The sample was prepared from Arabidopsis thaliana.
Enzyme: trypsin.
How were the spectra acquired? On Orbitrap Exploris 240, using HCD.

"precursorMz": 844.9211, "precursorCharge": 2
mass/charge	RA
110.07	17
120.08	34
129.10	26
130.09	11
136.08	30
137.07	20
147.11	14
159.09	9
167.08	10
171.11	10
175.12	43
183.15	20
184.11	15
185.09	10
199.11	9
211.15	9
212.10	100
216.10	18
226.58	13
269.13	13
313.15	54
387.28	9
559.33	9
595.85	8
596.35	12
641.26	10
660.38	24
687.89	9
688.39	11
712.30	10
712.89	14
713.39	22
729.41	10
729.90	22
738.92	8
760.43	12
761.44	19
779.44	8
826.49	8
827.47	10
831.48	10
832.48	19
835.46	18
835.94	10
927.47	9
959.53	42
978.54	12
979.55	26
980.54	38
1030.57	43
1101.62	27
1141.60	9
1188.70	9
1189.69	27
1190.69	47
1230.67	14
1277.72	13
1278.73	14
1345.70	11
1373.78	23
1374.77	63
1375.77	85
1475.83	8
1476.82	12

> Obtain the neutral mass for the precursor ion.
1687.828 Da, found by subtracting 1.00728 from the m/z and multiplying the difference by 2.

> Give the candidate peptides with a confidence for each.
1) AGTGGDEAAIWTGDLVR 0.99

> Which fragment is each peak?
{"159.09": "W immonium", "175.12": "y1", "212.10": "b3-H2O", "216.10": "internal GTG", "269.13": "b4-H2O", "387.28": "y3", "559.33": "y5", "641.26": "b8-H2O", "660.38": "y6", "712.30": "b9-H2O", "959.53": "y8", "1030.57": "y9", "1101.62": "y10", "1230.67": "y11", "1345.70": "y12"}

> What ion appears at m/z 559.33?
The peak at m/z 559.33 belongs to y5, i.e. the last 5 residues (GDLVR), charge 1+.

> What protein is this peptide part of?
Peptide chain release factor APG3, chloroplastic (APG3, Q8RX79), residues 173 to 189 (other genes whose proteins hold it: 1).